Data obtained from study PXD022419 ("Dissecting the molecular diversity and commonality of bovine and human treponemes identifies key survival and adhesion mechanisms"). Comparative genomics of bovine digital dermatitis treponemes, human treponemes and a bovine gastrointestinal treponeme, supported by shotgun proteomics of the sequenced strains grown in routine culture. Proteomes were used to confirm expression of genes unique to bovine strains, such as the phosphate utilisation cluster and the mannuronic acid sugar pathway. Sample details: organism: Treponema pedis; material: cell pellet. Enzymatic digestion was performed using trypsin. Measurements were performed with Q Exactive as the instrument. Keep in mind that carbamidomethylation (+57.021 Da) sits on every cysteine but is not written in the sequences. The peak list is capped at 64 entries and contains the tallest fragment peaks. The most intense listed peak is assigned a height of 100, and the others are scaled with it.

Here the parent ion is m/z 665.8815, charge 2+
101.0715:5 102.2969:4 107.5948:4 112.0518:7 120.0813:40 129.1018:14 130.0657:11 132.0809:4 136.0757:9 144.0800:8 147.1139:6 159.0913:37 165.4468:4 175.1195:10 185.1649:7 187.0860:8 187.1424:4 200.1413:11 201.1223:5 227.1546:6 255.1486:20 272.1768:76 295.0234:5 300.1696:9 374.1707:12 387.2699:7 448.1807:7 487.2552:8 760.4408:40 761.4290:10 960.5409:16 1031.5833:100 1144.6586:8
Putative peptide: WIASIPFELVR 99%
PTMs: none; Backbone bonds with an ion: 6 of 10; Observed mass: 1329.748 Da
Fragment ions: 120.0813 imm. F, 159.0913 imm. W, 175.1195 y1, 201.1223 int. SI, 272.1768 a2, 300.1696 b2, 374.1707 int. PFE, 387.2699 y3, 487.2552 int. IPFE, 760.4408 y6, 960.5409 y8, 1031.5833 y9, 1144.6586 y10